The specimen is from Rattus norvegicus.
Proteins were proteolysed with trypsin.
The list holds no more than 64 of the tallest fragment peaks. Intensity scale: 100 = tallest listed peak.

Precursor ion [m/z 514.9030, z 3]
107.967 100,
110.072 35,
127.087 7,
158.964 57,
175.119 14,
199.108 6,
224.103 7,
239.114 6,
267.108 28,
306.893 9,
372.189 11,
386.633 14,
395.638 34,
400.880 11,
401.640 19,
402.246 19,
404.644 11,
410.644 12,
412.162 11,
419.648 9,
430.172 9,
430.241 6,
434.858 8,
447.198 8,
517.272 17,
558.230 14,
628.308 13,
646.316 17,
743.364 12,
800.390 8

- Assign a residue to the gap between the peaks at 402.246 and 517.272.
  Difference 115.026, in line with aspartate (D) (residue mass 115.027).

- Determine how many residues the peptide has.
  Its length is 13 residues.

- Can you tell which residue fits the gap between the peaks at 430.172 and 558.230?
  Here the gap is 128.058, a match for glutamine (Q) with its residue mass of 128.059.

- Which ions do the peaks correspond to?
  175.119 [y1 +R], 402.246 [y3 +LN], 517.272 [y4 +D], 646.316 [y5 +E], 743.364 [y6 +P], 372.189 [y6++], 800.390 [y7 +G], 267.108 [b2 +HE], 430.172 [b3 +Y], 558.230 [b4 +Q], 628.308 [y5-H2O], 412.162 [b3-H2O], 239.114 [a2], 110.072 [immonium H]

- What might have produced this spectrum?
  #1 HEYQANGPEDLNR - 0.99

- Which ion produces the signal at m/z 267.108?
  m/z 267.108 is labelled b2, which refers to the first 2 residues (HE), charge 1+.

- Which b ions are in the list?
  b2, b3 and b4.

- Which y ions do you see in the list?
  y1, y3, y4, y5, y6 and y7.